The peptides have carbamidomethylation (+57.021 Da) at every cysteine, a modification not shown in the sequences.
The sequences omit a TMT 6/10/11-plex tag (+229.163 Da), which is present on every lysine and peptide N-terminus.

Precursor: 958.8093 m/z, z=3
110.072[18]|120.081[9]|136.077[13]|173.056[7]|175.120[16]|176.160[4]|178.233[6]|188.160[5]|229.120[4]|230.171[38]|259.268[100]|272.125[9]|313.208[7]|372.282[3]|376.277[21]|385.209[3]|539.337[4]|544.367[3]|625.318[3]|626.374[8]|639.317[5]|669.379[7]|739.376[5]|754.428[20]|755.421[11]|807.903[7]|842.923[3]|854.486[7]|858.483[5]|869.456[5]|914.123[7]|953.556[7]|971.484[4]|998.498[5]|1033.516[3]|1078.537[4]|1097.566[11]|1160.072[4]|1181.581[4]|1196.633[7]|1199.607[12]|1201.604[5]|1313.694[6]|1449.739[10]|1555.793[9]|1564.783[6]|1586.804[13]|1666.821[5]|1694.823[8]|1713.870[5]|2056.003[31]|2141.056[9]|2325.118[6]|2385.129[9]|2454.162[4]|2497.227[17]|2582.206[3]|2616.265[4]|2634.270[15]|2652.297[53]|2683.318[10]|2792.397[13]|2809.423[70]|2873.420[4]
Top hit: M(ox)LNELSQEELSHVVEDVYVFAR, carrying a sodium ion in place of a proton (+21.982 Da) at an undetermined site, probability 40%
Identified fragments: 110.072: Imm-H | 120.081: Imm-F | 136.077: Imm-Y | 175.120: y1 | 230.171: whole tag | 669.379: b4-CH4SO | 754.428: y6 | 842.923: y14^2+ | 869.456: y7 | 998.498: y8 | 1097.566: y9 | 1196.633: y10 | 1666.821: y14-H2O | 1713.870: b13-CH4SO | 2385.129: y20

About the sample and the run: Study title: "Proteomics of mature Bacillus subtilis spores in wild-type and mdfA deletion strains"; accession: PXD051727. The sample originates from Bacillus subtilis PY79. Conditions of this sample: strain: PY79; material: mature spores; extract: high pH reversed-phase peptide fraction; fraction: 3. The digestion used trypsin. MS/MS acquired on Orbitrap Fusion.